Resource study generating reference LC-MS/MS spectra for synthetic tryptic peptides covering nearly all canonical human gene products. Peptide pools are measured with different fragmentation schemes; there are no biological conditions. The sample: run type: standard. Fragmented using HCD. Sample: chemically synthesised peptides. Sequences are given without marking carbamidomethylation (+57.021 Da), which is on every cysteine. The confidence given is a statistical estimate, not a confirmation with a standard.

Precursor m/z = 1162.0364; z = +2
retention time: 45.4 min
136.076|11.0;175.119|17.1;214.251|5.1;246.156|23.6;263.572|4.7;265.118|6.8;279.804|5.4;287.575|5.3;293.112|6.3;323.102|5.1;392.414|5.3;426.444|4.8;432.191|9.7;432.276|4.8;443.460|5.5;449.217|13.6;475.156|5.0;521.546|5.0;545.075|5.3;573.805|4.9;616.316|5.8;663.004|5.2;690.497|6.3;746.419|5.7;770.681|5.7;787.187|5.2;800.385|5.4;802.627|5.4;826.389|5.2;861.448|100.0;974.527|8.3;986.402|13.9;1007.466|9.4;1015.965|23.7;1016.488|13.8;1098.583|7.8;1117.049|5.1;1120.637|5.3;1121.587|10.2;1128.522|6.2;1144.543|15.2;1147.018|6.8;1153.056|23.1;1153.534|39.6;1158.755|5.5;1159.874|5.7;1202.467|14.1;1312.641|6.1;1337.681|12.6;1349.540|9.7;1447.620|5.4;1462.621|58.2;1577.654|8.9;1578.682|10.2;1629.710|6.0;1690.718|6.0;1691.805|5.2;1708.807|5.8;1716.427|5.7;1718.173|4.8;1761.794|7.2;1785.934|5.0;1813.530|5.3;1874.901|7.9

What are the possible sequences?
* YERLALDLFSECYSNSEAR | 0.99

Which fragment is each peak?
* 175.12 = y(1)
* 246.16 = y(2)
* 986.40 = y(8)
* 1202.47 = y(10)
* 1349.54 = y(11)
* 1462.62 = y(12)
* 1577.65 = y(13)
* 1690.72 = y(14)
* 1761.79 = y(15)
* 1015.97 = y(17)++
* 293.11 = b(2)
* 449.22 = b(3)
* 746.42 = b(6)
* 861.45 = b(7)
* 974.53 = b(8)
* 1121.59 = b(9)
* 1337.68 = b(11)
* 1007.47 = y(17)-NH3++
* 432.19 = b(3)-NH3
* 616.32 = b(5)-NH3
* 265.12 = a(2)
* 1153.53 = precursor-NH3++
* 136.08 = immonium Y

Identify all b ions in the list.
b2, b3, b6, b7, b8, b9 and b11.

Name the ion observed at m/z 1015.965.
m/z 1015.965, ion y(17)++, the last 17 residues (RLALDLFSECYSNSEAR), charge 2+.